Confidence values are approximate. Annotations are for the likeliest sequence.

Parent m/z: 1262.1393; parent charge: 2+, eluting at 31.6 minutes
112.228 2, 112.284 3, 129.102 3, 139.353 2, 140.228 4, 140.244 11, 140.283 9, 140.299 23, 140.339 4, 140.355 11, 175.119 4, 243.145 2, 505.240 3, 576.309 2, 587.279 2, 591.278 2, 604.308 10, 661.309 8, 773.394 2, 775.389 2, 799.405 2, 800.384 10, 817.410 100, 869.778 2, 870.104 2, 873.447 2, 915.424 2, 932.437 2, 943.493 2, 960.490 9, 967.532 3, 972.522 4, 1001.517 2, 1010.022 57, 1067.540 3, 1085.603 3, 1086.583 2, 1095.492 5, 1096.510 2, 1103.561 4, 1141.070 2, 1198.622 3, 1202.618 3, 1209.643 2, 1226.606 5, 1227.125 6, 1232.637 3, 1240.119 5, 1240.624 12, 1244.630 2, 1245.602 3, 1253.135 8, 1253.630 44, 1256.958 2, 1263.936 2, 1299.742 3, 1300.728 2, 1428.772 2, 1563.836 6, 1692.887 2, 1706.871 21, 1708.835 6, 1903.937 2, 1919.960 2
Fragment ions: 175.119 [y1], 817.410 [y6], 932.437 [y7], 1095.492 [y8], 1919.960 [y16], 960.490 [y16++], 1010.022 [y17++], 1067.540 [y18++], 1141.070 [y19++], 243.145 [b2], 505.240 [b4], 604.308 [b5], 873.447 [b8], 972.522 [b9], 1085.603 [b10], 1299.742 [b12], 1428.772 [b13], 1706.871 [b15], 799.405 [y6-H2O], 800.384 [y6-NH3], 915.424 [y7-NH3], 1001.517 [y17-NH3++], 587.279 [b5-NH3], 1253.135 [p-H2O++], 1253.630 [p-NH3++]
Sequences that fit:
1. NKFDVPATVLTIEYDPNRTC[+71.0371]R: 70%
2. another sequence or form: 30%
Neutral mass: 2522.264 Da

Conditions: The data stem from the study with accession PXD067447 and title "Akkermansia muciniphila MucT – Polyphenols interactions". organism=Akkermansia muciniphila ATCC BAA-835. Conditions of this sample: strain: MucT (ATCC BAA-835); material: cells; medium: basal medium; treatment: vehicle control; time: 12 h. The protease used was trypsin. Spectra from Orbitrap Exploris 480, fragmentation method HCD.